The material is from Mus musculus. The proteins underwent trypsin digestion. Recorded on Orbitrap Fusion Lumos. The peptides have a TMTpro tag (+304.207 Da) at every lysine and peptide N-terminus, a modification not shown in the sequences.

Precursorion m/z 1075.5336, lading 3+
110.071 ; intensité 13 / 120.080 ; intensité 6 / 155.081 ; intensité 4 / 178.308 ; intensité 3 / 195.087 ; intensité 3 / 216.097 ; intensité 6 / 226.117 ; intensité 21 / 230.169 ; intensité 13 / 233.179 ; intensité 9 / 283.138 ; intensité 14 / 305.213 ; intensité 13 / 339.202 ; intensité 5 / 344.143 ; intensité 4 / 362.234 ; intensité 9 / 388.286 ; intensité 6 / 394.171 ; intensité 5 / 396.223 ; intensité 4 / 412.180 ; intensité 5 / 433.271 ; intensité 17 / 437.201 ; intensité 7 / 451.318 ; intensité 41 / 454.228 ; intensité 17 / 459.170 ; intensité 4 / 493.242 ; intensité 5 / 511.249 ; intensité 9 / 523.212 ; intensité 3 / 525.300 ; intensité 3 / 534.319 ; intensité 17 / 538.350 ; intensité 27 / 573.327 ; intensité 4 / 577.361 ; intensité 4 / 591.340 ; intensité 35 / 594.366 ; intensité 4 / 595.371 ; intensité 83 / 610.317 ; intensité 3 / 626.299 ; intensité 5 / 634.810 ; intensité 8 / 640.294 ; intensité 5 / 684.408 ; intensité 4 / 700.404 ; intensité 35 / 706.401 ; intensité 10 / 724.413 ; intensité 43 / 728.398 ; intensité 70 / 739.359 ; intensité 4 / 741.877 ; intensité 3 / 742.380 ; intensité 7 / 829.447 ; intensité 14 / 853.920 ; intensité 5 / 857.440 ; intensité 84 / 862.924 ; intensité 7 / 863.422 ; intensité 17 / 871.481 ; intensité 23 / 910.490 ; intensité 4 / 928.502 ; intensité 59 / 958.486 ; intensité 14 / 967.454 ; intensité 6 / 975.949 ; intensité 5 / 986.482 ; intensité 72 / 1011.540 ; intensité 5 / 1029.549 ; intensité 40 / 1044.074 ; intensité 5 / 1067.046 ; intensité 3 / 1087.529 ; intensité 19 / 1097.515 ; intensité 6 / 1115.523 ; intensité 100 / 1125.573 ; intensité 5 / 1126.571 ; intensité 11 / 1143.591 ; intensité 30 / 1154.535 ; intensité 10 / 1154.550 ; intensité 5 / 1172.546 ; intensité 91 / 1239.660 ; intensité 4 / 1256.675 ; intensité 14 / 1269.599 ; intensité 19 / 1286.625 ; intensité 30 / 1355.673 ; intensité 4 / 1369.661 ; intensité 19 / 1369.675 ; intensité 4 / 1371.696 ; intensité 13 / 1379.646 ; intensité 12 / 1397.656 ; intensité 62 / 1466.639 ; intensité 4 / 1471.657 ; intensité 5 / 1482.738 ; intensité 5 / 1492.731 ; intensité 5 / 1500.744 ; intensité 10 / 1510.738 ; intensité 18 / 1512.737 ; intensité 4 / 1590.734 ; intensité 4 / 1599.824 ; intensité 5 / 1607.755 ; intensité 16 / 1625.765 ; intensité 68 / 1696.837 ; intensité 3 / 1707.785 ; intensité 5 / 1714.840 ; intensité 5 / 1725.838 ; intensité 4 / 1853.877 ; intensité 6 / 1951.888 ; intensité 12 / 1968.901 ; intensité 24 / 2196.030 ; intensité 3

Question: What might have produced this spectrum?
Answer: GATGHEEEGPQLDVEDLNTGFEGSK, high, 99%

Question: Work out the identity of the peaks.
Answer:
imm(H) 110.071
imm(F) 120.080
GP internal 155.081
GH internal 195.087
NT internal 216.097
PQ internal 226.117
GPQ internal 283.138
whole tag 305.213
PQL internal 339.202
DVE internal 344.143
b1 362.234
GPQL internal 396.223
EGPQ internal 412.180
b2 433.271
y1 451.318
PQLD internal 454.228
DVED internal 459.170
b3 534.319
y2 538.350
b4-H2O 573.327
y3-H2O 577.361
b4 591.340
y3 595.371
b10-H2O^2+ 626.299
a5 700.404
y4-H2O 706.401
y4 724.413
b5 728.398
y11-H2O^2+ 741.877
a6 829.447
b14-H2O^2+ 853.920
b6 857.440
b14^2+ 862.924
y5 871.481
y6-H2O 910.490
y6 928.502
a7 958.486
b16-H2O^2+ 975.949
b7 986.482
y7-H2O 1011.540
y7 1029.549
a8 1087.529
b8-H2O 1097.515
b8 1115.523
y8-H2O 1125.573
y8-NH3 1126.571
y8 1143.591
b9-H2O 1154.535
b9 1172.546
y9-NH3 1239.660
y9 1256.675
b10 1269.599
a11 1369.661
y10 1371.696
b11-H2O 1379.646
b11 1397.656
y11-H2O 1482.738
b12-H2O 1492.731
y11 1500.744
b12 1510.738
y12 1599.824
b13-H2O 1607.755
b13 1625.765
y13-H2O 1696.837
y13 1714.840
b15 1853.877
b16-NH3 1951.888
b16 1968.901
b18 2196.030

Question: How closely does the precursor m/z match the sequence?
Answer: Calculated m/z: 1075.5328; error: +0.7 ppm.

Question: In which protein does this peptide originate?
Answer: Isoform 2 of Sarcalumenin (Srl, Q7TQ48-1), residues 409 to 433.

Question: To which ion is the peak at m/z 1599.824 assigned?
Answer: The identity of the m/z 1599.824 peak is y12: the last 12 residues (VEDLNTGFEGSK), charge 1+.

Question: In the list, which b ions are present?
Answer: b1, b2, b3, b4, b5, b6, b7, b8, b9, b10, b11, b12, b13, b14, b15, b16 and b18.